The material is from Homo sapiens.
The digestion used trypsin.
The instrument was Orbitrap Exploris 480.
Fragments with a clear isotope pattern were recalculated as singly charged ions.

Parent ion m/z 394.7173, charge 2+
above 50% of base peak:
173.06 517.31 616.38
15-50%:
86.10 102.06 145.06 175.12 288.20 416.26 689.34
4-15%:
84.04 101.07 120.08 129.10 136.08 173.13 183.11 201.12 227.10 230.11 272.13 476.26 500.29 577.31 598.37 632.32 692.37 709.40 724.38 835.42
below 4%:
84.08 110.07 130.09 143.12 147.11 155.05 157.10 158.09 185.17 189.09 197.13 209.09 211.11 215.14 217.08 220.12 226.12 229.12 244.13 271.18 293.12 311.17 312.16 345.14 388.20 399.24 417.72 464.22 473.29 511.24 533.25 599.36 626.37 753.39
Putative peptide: GDVQTIR
Confidence in the match: 0.60
Next best: GDVTQIR (0.25)
Measured neutral mass: 787.420 Da
Fragment assignments (first sequence): {"Q-NH3 immonium": 84.04, "L/I immonium": 86.10, "Q immonium": 101.07, "a2": 145.06, "b2-H2O": 155.05, "y1-NH3": 158.09, "b2": 173.06, "y1": 175.12, "internal-TI-H2O": 197.13, "internal-TI": 215.14, "internal-QT": 230.11, "a3": 244.13, "y2-NH3": 271.18, "b3": 272.13, "y2": 288.20, "y4-NH3": 500.29, "y4": 517.31, "y5-H2O": 598.37, "y5": 616.38}